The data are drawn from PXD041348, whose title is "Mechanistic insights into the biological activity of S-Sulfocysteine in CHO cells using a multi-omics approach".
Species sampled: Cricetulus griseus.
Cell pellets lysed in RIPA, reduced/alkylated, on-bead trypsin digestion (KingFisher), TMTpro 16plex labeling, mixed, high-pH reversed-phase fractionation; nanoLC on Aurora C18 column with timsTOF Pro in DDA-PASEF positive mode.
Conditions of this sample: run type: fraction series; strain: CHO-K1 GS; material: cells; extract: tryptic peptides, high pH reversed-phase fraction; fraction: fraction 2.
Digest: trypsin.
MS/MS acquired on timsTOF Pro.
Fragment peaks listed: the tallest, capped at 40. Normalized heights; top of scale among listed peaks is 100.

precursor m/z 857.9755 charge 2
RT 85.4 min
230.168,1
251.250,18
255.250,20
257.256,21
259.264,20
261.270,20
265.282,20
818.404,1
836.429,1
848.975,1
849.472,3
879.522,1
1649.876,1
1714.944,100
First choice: (tmtpro)-ESSLDGLGGSGK(tmtpro), 60%
Marked peaks: y7 = 879.52, b5 = 836.43, p-H2O++ = 848.98, p-NH3++ = 849.47, p = 1714.94